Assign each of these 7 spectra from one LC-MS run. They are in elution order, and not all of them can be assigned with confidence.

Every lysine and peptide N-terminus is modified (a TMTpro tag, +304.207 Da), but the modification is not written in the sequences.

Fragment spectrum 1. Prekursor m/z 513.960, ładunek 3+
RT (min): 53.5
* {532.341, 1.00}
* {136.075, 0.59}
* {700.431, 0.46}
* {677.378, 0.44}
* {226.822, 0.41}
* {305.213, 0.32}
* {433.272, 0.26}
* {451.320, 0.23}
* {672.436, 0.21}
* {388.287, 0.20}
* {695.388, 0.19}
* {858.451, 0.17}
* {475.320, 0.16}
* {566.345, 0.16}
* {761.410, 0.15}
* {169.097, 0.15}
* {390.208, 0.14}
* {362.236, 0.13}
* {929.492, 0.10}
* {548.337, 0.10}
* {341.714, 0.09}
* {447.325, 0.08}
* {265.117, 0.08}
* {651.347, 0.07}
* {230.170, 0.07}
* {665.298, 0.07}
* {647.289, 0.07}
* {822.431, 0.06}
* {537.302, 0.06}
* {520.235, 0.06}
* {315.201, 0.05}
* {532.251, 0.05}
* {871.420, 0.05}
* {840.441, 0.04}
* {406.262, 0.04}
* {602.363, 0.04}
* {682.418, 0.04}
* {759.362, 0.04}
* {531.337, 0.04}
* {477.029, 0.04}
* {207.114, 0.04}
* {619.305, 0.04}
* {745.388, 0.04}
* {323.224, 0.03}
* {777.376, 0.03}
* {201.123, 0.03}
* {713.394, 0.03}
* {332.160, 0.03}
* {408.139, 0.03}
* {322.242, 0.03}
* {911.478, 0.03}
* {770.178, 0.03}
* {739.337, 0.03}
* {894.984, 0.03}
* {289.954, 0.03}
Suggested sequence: no confident match

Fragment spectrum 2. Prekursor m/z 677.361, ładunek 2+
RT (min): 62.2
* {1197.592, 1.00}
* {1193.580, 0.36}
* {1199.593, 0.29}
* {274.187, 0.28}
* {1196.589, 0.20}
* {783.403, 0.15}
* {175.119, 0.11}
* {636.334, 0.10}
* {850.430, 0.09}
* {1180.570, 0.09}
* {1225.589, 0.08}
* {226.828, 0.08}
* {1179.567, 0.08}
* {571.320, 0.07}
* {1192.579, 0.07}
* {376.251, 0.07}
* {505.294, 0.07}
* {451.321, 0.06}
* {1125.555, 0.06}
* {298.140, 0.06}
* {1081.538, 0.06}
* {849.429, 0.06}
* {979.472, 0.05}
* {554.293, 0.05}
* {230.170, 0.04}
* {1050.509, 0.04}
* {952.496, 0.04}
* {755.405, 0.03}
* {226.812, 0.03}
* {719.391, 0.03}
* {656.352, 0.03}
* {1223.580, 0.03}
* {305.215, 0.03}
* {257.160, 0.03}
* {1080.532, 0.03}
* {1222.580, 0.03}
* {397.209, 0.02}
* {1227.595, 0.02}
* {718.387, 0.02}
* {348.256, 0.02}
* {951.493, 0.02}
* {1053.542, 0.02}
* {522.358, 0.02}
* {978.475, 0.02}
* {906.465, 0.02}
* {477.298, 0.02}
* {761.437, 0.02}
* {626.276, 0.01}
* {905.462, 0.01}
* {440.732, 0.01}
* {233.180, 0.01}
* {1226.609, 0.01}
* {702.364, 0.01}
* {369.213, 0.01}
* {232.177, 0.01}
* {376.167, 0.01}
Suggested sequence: AEMFPAQ[+0.9840]VR
Match probability: 99%
Molecular formula: C54[13C]7H97N13[15N]2O17S
Calculated monoisotopic mass: 1352.7083 Da
Intensity explained: 29%
Assignments:
  175.119 y1
  257.160 y2-NH3
  274.187 y2
  298.140 int. PAQ[+0.9840]
  305.215 intact tag
  348.256 a1
  376.167 int. MFP
  376.251 b1
  397.209 int. PAQ[+0.9840]V
  477.298 a2
  505.294 b2
  554.293 y5-NH3
  571.320 y5
  636.334 b3
  718.387 y6
  755.405 a4
  783.403 b4
  849.429 y7
  951.493 b6
  978.475 y8
  1080.532 b7

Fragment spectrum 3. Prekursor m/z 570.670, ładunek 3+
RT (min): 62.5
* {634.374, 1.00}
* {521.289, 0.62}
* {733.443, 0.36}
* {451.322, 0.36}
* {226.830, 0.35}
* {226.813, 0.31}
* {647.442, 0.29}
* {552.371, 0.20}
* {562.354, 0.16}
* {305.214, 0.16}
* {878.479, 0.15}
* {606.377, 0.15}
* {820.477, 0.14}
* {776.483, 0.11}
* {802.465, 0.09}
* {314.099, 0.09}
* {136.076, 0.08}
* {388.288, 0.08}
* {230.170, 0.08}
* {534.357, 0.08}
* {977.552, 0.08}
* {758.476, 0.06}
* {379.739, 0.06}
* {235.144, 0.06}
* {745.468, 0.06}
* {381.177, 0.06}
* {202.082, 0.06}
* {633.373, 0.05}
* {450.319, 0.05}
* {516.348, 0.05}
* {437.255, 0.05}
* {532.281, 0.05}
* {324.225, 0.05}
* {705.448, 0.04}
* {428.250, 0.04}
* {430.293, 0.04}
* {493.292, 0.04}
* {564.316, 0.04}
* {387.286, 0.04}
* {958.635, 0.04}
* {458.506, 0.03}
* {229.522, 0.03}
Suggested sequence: SELVSNELT[-18.0106]K
Match probability: 85%
Molecular formula: C63[13C]14H130N14[15N]4O24
Calculated monoisotopic mass: 1708.9856 Da
Intensity explained: 65%
Assignments:
  202.082 int. SN
  305.214 intact tag
  324.225 y3^2+
  379.739 y4-H2O^2+
  437.255 y5-NH3^2+
  451.322 y1
  493.292 a2
  516.348 y2-H2O
  521.289 b2
  534.357 y2
  606.377 a3
  634.374 b3
  647.442 y3
  705.448 a4
  733.443 b4
  758.476 y4-H2O
  776.483 y4
  802.465 b5-H2O
  820.477 b5
  977.552 y6

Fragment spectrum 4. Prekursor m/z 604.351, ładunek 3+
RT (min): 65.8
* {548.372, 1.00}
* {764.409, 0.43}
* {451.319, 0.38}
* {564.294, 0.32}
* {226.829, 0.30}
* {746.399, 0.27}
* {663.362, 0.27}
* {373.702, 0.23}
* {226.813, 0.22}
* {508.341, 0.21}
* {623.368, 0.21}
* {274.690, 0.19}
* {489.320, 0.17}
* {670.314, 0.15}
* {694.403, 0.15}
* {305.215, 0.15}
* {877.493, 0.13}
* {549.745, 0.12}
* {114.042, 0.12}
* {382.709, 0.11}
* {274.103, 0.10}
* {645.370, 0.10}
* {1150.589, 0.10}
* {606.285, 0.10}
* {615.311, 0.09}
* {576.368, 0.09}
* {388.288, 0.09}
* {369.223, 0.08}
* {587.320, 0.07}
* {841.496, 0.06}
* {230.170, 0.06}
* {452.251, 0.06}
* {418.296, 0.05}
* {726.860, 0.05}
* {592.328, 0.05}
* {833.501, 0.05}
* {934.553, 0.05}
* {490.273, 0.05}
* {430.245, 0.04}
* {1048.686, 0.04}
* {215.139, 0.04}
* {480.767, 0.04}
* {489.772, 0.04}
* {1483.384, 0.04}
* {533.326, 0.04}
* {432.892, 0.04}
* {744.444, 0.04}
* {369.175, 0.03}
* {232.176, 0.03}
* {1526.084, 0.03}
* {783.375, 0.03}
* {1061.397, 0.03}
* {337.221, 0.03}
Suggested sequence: SGDVTLTGDLPK
Match probability: 99%
Molecular formula: C67[13C]14H137N15[15N]4O26
Calculated monoisotopic mass: 1810.0333 Da
Intensity explained: 50%
Protein match: Uncharacterized protein (Bd0498, Q6MQH0)
Assignments:
  215.139 int. TL
  274.103 int. TGD
  274.690 y2^2+
  305.215 intact tag
  451.319 y1
  548.372 y2
  564.294 b3
  663.362 b4
  746.399 b5-H2O
  764.409 b5
  833.501 y5
  877.493 b6
  934.553 y6
  1150.589 b9

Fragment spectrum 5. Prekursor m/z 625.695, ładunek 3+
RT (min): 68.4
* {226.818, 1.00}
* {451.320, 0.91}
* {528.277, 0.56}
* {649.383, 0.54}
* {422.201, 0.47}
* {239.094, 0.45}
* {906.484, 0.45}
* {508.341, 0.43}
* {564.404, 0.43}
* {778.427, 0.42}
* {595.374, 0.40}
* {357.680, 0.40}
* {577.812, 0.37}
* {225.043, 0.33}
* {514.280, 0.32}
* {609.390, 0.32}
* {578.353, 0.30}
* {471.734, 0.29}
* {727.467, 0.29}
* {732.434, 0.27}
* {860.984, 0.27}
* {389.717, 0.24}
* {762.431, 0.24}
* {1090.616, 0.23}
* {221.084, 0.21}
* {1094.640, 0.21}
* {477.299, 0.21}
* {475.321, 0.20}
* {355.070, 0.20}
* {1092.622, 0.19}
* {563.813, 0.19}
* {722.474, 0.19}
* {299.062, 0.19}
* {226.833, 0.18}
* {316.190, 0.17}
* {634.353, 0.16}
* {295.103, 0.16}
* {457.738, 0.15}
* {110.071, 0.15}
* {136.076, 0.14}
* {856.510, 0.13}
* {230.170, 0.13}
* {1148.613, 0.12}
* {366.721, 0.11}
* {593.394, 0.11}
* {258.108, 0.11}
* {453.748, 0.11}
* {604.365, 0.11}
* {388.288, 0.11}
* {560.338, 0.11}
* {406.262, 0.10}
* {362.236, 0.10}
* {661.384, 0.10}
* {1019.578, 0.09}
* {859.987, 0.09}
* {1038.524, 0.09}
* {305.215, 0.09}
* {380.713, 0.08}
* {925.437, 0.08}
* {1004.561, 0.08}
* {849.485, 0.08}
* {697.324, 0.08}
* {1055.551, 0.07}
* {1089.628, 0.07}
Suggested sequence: TATAQ[+0.9840]QLEYLK
Match probability: 99%
Molecular formula: C72[13C]14H141N15[15N]4O26
Calculated monoisotopic mass: 1874.0646 Da
Intensity explained: 27%
Assignments:
  136.076 immonium Y
  305.215 intact tag
  406.262 b1
  451.320 y1
  477.299 b2
  560.338 b3-H2O
  564.404 y2
  649.383 b4
  727.467 y3
  778.427 b5
  856.510 y4
  906.484 b6
  1019.578 b7
  1148.613 b8

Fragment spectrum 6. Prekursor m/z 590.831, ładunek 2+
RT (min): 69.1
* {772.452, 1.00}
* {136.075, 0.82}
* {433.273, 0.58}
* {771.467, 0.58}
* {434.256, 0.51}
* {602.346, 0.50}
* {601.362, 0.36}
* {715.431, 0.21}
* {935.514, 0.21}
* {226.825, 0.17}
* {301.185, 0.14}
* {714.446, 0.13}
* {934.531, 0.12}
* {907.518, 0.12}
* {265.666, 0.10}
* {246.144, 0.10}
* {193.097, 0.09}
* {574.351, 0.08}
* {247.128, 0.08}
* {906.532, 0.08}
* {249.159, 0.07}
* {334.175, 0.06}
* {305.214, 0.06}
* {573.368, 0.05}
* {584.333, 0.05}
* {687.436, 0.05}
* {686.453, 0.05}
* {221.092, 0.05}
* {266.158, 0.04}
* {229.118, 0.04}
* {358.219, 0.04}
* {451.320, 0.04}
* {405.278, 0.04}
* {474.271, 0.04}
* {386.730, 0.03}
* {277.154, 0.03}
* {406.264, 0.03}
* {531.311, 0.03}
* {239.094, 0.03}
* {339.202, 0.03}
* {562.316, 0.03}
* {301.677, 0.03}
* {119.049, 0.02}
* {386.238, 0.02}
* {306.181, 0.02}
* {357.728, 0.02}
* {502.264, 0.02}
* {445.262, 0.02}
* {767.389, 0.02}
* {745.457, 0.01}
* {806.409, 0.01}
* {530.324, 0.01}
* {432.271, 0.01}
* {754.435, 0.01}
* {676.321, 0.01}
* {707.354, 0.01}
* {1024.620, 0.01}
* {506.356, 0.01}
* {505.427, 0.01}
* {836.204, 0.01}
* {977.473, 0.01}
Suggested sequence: QPALGYLN[+0.9840]
Match probability: 90%
Molecular formula: C48[13C]7H86N10[15N]2O16
Calculated monoisotopic mass: 1179.6460 Da
Intensity explained: 44%
Assignments:
  136.075 immonium Y
  229.118 y2-H2O
  247.128 y2
  305.214 intact tag
  334.175 int. LGY
  339.202 int. PALG
  405.278 a1
  433.273 b1
  502.264 int. PALGY
  530.324 b2
  573.368 a3
  584.333 b3-NH3
  601.362 b3
  686.453 a4
  714.446 b4
  754.435 b5-NH3
  771.467 b5
  906.532 a6
  934.531 b6

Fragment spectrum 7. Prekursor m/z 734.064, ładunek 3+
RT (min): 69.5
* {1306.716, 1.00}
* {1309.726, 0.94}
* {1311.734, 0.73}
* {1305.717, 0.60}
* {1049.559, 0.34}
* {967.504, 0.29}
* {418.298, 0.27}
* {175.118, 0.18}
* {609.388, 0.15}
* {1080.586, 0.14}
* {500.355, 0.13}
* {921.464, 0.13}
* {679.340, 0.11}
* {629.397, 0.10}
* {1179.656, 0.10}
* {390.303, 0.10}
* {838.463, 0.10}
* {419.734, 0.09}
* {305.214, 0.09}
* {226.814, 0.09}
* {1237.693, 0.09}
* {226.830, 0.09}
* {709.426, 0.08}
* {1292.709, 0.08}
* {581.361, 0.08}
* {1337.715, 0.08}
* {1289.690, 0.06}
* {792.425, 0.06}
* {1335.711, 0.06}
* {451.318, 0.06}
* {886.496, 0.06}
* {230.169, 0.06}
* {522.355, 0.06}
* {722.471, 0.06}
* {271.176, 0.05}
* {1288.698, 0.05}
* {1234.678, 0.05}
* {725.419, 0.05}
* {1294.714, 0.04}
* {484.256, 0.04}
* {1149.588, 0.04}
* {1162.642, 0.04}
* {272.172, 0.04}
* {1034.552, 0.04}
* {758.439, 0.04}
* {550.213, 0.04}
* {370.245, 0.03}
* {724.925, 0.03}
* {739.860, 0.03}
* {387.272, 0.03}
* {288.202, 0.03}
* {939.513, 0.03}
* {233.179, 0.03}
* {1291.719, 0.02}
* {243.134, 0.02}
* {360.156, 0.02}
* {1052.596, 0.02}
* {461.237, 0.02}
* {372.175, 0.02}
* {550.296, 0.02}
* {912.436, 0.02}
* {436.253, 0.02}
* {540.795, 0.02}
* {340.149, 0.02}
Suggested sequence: MNEIEIDSNQLSAK
Match probability: 90%
Molecular formula: C81[13C]14H160N20[15N]4O32S
Calculated monoisotopic mass: 2199.1702 Da
Intensity explained: 11%
Protein match: ABC transporter, membrane spanning protein (appC, Q6ML29)
Assignments:
  305.214 intact tag
  436.253 b1
  451.318 y1
  522.355 y2
  550.296 b2
  609.388 y3
  679.340 b3
  722.471 y4
  792.425 b4
  921.464 b5
  1034.552 b6

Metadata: The protease here was trypsin. Instrument | Orbitrap Fusion Lumos.